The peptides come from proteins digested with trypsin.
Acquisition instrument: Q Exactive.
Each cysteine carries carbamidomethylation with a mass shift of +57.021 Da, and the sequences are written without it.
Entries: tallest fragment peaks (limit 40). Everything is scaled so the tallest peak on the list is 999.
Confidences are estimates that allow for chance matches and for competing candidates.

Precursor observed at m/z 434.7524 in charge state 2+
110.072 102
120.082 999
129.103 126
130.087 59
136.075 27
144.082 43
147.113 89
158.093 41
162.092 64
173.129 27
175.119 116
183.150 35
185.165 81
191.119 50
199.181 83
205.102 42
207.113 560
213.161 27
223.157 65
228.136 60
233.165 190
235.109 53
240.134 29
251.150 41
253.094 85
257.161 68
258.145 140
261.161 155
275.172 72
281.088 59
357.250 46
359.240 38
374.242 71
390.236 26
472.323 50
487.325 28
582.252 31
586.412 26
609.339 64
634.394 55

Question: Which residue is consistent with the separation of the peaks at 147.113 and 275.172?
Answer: The peaks are 128.059 apart, matching glutamine (Q) with residue mass 128.059.

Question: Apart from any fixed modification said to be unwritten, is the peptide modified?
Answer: None to report.

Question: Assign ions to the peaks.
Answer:
120.082 imm F
207.113 a2
233.165 int FL-CO
261.161 int FL
258.145 y2-NH3
129.103 y1-H2O
147.113 y1
185.165 int LV-CO
275.172 y2
374.242 y3
257.161 y2-H2O
228.136 int VQ
130.087 y1-NH3
634.394 y5
235.109 b2
487.325 y4
213.161 int LV

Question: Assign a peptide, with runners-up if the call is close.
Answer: SFFLVQK (confidence 98%)

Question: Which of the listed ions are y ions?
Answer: y1, y2, y3, y4 and y5.